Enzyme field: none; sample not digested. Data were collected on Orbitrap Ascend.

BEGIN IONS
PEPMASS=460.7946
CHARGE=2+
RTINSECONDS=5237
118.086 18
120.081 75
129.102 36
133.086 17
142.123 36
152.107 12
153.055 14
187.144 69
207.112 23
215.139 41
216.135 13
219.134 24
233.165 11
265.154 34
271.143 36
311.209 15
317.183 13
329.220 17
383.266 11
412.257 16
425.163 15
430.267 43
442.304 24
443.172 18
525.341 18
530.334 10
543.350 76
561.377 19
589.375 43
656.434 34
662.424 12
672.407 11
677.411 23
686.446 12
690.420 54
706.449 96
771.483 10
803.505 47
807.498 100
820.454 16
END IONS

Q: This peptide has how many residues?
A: Peptide length = 8 residues.

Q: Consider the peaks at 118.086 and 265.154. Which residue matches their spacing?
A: Gap 147.068: phenylalanine (F), residue mass 147.068.

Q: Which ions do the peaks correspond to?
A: y1 (118.086), y2 (265.154), y6 (706.449), y7 (807.498), b2 (215.139), b4 (430.267), b5 (543.350), b6 (656.434), b7 (803.505), b4-H2O (412.257), b5-H2O (525.341), a2 (187.144), SK internal (216.135), SKI-H2O internal (311.209), TSK internal (317.183), SKI internal (329.220), SKIL internal (442.304), imm. F (120.081)

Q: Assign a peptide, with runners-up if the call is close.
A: ITSKILFV (0.99)

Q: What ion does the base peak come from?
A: The ion y7 gives the peak at m/z 807.498; it corresponds to the last 7 residues (TSKILFV), charge 1+.

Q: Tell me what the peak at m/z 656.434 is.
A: The ion b6 gives the peak at m/z 656.434; it corresponds to the first 6 residues (ITSKIL), charge 1+.

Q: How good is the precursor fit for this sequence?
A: The calculated m/z comes out at 460.7944, for an error of +0.4 ppm.

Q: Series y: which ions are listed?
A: y1, y2, y6 and y7.